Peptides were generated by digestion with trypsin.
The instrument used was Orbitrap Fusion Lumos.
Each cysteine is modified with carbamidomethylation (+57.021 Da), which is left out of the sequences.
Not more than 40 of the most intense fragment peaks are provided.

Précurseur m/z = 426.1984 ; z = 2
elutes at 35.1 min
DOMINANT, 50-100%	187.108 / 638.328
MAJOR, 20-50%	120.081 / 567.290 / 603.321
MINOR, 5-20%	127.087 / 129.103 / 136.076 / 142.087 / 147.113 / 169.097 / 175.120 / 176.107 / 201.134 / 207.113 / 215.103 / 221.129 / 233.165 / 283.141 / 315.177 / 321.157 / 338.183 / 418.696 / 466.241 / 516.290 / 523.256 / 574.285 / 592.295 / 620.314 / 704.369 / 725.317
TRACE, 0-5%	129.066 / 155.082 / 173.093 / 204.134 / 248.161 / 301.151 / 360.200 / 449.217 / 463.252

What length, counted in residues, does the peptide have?
Number of residues: 9.

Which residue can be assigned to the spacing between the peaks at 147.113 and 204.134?
The spacing of 57.021 matches glycine (G), whose residue mass is 57.021.

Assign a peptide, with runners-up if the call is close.
  GAAEGFDGK, probability 98%

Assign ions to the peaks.
120.081 = immonium F, 129.066 = b2, 129.103 = y1-18, 147.113 = y1, 187.108 = y2-17, 204.134 = y2, 301.151 = y3-18, 523.256 = y5

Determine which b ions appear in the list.
b2.